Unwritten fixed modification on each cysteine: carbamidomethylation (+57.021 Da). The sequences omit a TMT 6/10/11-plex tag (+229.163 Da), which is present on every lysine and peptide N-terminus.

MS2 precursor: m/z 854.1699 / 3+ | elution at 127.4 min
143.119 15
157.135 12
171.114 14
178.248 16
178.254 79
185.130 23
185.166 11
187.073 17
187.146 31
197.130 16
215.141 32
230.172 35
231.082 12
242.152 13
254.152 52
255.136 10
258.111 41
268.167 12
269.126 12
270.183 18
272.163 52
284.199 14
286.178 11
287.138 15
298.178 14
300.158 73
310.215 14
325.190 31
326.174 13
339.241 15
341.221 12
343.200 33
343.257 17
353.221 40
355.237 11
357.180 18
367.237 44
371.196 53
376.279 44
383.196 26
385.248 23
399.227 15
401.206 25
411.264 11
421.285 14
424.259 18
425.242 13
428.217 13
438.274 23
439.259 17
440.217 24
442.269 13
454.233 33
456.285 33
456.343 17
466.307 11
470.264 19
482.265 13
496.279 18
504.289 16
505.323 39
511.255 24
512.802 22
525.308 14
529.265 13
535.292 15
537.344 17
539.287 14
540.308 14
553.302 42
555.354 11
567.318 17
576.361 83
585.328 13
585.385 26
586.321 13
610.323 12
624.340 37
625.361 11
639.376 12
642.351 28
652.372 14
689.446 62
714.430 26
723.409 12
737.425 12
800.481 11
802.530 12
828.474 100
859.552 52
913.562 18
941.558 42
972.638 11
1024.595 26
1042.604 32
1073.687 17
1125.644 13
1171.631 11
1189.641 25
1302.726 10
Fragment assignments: 376.279 = y1 | 505.323 = y2 | 576.361 = y3 | 689.446 = y4 | 802.530 = y5 | 859.552 = y6 | 972.638 = y7 | 1073.687 = y8 | 537.344 = y8++ | 343.257 = b1 | 456.343 = b2 | 585.385 = b3 | 714.430 = b4 | 828.474 = b5 | 941.558 = b6 | 1042.604 = b7 | 1189.641 = b8 | 1302.726 = b9 | 1024.595 = b7-H2O | 1125.644 = b8-CH4SO | 1171.631 = b8-H2O | 800.481 = a5 | 913.562 = a6 | 254.152 = int. TLG-H2O | 269.126 = int. GQT-H2O | 272.163 = int. TLG | 284.199 = int. LGL | 287.138 = int. GQT | 325.190 = int. QTL-H2O | 343.200 = int. QTL | 355.237 = int. GLIA | 357.180 = int. ENI | 385.248 = int. TLGL | 230.172 = cleaved tag
Sequences that fit:
* LIEENITM(+15.99)IGQTLGLIAEK 0.99
Modified residues: oxidation on M8; Molecular formula: C108[13C]8H200N24[15N]2O35S; Monoisotopic mass: 2559.4599 Da; Cleavages seen: 17 of 18; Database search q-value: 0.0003

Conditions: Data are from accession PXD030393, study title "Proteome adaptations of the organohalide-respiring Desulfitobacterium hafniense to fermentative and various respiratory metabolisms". The sample originates from Desulfitobacterium hafniense DCB-2. Conditions of this sample: strain: DCB-2; material: cells; extract: OFF-Gel peptide fraction; fraction: 01. Proteolysis: trypsin. For these measurements the instrument was Orbitrap Fusion Lumos and fragmentation was done by HCD.